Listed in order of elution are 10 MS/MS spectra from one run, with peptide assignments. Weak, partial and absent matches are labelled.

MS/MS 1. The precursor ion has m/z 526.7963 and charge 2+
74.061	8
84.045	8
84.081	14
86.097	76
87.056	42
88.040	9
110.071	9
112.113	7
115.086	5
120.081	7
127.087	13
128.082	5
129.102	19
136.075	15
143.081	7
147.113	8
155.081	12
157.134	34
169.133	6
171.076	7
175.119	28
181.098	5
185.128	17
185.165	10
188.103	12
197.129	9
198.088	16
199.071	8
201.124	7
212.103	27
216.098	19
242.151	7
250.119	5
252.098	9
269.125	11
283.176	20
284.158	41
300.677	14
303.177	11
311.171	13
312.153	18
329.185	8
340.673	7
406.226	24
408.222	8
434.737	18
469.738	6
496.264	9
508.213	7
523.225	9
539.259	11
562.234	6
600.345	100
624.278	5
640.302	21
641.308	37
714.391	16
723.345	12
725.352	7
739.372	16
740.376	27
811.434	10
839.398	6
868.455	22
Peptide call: ALGPNPTVQR
Probability correct: 99%
Competing matches: none
Peak labels:
175.119  y1
303.177  y2
600.345  y5
300.677  y5²⁺
714.391  y6
811.434  y7
406.226  y7²⁺
868.455  y8
434.737  y8²⁺
185.128  b2
242.151  b3
157.134  a2
269.125  int(GPN)
74.061  Imm-T
84.045  Imm-Q-NH3
86.097  Imm-L/I
87.056  Imm-N

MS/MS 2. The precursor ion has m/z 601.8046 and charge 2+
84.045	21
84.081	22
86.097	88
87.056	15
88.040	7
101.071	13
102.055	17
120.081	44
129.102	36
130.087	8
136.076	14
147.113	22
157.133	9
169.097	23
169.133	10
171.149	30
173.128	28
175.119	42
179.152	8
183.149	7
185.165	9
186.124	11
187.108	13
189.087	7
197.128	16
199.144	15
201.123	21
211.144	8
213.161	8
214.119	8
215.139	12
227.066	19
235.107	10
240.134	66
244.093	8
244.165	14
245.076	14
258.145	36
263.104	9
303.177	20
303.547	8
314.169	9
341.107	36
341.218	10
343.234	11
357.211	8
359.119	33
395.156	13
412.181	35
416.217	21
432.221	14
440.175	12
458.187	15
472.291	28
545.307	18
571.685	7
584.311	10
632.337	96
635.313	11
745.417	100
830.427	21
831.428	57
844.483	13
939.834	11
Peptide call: EN[Deamidated]NVLSLEQR
Probability correct: 90%
Competing matches: ENN[Deamidated]VLSLEQR, probability 5%
The doubt is over which residue is modified.
Peak labels, assuming the first:
175.119  y1
303.177  y2
432.221  y3
545.307  y4
632.337  y5
745.417  y6
844.483  y7
245.076  b2
359.119  b3
458.187  b4
227.066  b2-H2O
341.107  b3-H2O
440.175  b4-H2O
102.055  a1
84.045  Imm-E-H2O
86.097  Imm-L/I
87.056  Imm-N
101.071  Imm-Q

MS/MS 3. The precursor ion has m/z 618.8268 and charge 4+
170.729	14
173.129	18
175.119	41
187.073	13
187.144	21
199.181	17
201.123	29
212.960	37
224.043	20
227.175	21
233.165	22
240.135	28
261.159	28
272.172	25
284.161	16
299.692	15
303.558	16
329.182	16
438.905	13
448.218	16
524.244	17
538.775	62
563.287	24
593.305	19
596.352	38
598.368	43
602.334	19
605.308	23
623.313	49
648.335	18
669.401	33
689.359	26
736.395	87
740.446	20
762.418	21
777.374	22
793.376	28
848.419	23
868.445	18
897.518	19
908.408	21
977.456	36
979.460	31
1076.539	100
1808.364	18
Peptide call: GHEVTVLISSASTIPNSSKPSTMK with an M+1 precursor
Probability correct: 90%
Competing matches: none
Peak labels:
563.287  y5
1076.539  y10
538.775  y10²⁺
689.359  y13²⁺
868.445  y17²⁺
524.244  b5
623.313  b6
736.395  b7
448.218  y4-H2O
848.419  y8-NH3
605.308  b6-H2O

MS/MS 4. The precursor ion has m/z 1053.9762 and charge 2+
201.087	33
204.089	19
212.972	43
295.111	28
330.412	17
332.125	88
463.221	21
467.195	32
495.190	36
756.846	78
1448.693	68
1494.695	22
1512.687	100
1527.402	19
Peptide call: AEMYVPM[Oxidation]TEDIYNAISDK with an M+1 precursor
Probability correct: 60%
Competing matches: other, probability 40%
Peak labels:
1512.687  y13
756.846  y13²⁺
201.087  b2
332.125  b3
495.190  b4
1448.693  y13-CH4SO
467.195  a4
295.111  int(MY)

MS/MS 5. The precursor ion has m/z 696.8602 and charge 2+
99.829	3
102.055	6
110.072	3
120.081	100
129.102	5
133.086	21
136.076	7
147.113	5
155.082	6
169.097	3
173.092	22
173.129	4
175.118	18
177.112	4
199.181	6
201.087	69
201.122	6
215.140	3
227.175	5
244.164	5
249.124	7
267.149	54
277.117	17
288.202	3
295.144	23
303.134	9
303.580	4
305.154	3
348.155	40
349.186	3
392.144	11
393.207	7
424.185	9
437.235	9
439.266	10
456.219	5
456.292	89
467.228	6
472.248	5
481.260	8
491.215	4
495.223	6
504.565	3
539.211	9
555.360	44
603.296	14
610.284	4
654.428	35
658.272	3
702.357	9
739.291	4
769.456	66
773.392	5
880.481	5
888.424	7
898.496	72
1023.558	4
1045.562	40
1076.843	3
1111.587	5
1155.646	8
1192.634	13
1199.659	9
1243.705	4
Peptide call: not identified

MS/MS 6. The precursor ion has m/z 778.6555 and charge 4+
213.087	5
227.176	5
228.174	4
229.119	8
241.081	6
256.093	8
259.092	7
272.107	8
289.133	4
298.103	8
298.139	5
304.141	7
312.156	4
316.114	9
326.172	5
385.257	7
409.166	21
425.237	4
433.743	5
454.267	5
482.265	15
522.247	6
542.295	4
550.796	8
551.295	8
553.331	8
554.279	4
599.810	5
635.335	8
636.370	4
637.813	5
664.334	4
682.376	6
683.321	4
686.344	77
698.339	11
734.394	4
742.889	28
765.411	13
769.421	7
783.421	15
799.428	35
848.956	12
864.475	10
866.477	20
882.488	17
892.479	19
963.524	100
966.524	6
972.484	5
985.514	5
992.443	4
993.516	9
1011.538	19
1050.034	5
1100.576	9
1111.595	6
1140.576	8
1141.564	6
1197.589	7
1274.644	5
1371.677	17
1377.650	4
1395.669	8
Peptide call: ETVKPVEVEEGESVILPC[Propionamide]HPPPSAEPLR with an M+2 precursor
Probability correct: 99%
Competing matches: none
Peak labels:
385.257  y3
769.421  y7
866.477  y8
433.743  y8²⁺
963.524  y9
482.265  y9²⁺
1100.576  y10
550.796  y10²⁺
1274.644  y11
637.813  y11²⁺
1371.677  y12
686.344  y12²⁺
742.889  y13²⁺
799.428  y14²⁺
848.956  y15²⁺
892.479  y16²⁺
985.514  y18²⁺
1050.034  y19²⁺
783.421  b7
882.488  b8
1011.538  b9
1140.576  b10
1197.589  b11
213.087  b2-H2O
312.156  b3-H2O
636.370  b6-H2O
765.411  b7-H2O
864.475  b8-H2O
993.516  b9-H2O
1395.669  b13-H2O
698.339  b13-H2O²⁺
227.176  int(IL)
229.119  int(VE)
241.081  int(EE-H2O)
259.092  int(EE)
272.107  int(PC[Propionamide])
298.103  int(EEG-H2O)
298.139  int(AEP)
316.114  int(EEG)
326.172  int(PVE)
409.166  int(PC[Propionamide]H)
425.237  int(PVEV)
454.267  int(KPVE)
522.247  int(LPC[Propionamide]H)
554.279  int(PVEVE)
683.321  int(PVEVEE)
551.295  y10²⁺ 13C

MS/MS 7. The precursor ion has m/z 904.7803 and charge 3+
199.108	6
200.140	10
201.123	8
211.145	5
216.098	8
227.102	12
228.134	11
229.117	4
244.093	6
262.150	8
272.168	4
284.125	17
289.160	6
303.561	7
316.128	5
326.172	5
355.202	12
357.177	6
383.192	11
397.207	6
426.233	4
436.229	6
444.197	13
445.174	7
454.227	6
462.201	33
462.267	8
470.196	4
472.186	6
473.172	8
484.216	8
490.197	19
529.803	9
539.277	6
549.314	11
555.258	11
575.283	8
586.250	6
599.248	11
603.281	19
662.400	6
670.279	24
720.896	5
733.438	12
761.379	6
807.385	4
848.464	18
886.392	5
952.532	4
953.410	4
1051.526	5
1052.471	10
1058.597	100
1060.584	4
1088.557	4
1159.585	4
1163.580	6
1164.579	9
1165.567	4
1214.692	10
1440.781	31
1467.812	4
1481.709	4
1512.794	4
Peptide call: QC[Trioxidation]PIIDPAWEAPEGVPIDAIIFGGR
Probability correct: 85%
Competing matches: other, probability 15%
Peak labels:
289.160  y3
436.229  y4
549.314  y5
662.400  y6
733.438  y7
848.464  y8
1058.597  y10
529.803  y10²⁺
1214.692  y12
1440.781  y14
720.896  y14²⁺
490.197  b4
603.281  b5
886.392  b8
472.186  b4-H2O
473.172  b4-NH3
586.250  b5-NH3
462.201  a4
575.283  a5
199.108  int(PE-CO)
201.123  int(ID-CO)
211.145  int(PI)
227.102  int(PE)
229.117  int(ID)
284.125  int(DPA)
316.128  int(WE)
326.172  int(IDP)
383.192  int(PEGV)
397.207  int(IDPA)
484.216  int(PAWE)
555.258  int(PAWEA)

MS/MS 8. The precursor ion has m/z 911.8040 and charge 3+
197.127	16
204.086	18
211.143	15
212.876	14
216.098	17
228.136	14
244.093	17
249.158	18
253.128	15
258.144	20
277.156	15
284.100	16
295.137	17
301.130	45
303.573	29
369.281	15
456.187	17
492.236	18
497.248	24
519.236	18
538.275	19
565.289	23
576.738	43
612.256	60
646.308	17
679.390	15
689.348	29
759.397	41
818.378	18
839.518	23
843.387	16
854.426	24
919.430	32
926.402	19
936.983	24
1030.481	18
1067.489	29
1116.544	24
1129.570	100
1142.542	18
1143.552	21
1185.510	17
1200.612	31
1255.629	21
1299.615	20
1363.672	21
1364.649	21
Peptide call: WNPVPGASGYLILYAPLTEGLAGDEK with an M+2 precursor
Probability correct: 90%
Competing matches: none
Peak labels:
519.236  y5
689.348  y7
818.378  y8
919.430  y9
1129.570  y11
565.289  y11²⁺
1200.612  y12
1363.672  y13
301.130  b2
497.248  b4
1142.542  b11
1255.629  b12
258.144  y2-H2O
284.100  b2-NH3
216.098  int(GAS)
244.093  int(AGD)
1143.552  b11 13C

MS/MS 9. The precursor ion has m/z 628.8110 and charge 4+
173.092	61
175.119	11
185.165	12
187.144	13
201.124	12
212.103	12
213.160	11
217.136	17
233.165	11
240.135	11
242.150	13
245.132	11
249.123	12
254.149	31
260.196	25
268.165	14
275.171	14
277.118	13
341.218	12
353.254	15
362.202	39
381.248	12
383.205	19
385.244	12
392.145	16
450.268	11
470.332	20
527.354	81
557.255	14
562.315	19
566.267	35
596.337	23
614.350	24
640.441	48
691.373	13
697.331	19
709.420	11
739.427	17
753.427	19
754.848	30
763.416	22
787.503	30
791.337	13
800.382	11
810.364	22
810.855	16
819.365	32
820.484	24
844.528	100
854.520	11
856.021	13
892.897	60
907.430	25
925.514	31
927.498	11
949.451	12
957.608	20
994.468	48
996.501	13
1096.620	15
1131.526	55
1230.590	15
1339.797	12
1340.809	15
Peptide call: ATVLQTLFEDYVHSSEETVSGAK with an M+1 precursor
Probability correct: 99%
Competing matches: none
Peak labels:
275.171  y3
362.202  y4
562.315  y6
907.430  y9
994.468  y10
1131.526  y11
566.267  y11²⁺
1230.590  y12
697.331  y13²⁺
754.848  y14²⁺
819.365  y15²⁺
892.897  y16²⁺
949.451  y17²⁺
173.092  b2
385.244  b4
614.350  b6
201.124  y2-NH3
557.255  y11-H2O²⁺
810.364  y15-H2O²⁺
810.855  y15-NH3²⁺
254.149  b3-H2O
596.337  b6-H2O
709.420  b7-H2O
185.165  int(VL-CO)
213.160  int(VL)
242.150  int(LQ)
249.123  int(FE-CO)
277.118  int(FE)
341.218  int(VLQ)
392.145  int(FED)

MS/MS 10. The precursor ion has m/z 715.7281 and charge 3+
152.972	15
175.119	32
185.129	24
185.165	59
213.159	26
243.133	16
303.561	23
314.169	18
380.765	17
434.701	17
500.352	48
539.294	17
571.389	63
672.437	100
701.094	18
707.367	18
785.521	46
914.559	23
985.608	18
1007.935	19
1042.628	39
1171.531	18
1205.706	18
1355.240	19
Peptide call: LVSYYLEAYGAELTALVLR with an M+1 precursor
Probability correct: 99%
Competing matches: none
Peak labels:
175.119  y1
500.352  y4
571.389  y5
672.437  y6
785.521  y7
914.559  y8
985.608  y9
1042.628  y10
1205.706  y11
213.159  b2
185.165  a2
185.129  int(AL)
243.133  int(LE)
314.169  int(LEA)

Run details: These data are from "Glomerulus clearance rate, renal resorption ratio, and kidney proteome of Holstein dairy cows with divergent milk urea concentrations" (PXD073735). The material is from Bos taurus. Recorded for this sample: strain: German Holstein; material: kidney cortex and medulla; medium: total mixed ration, 15% crude protein. The peptides come from proteins digested with trypsin. Run on Q Exactive HF.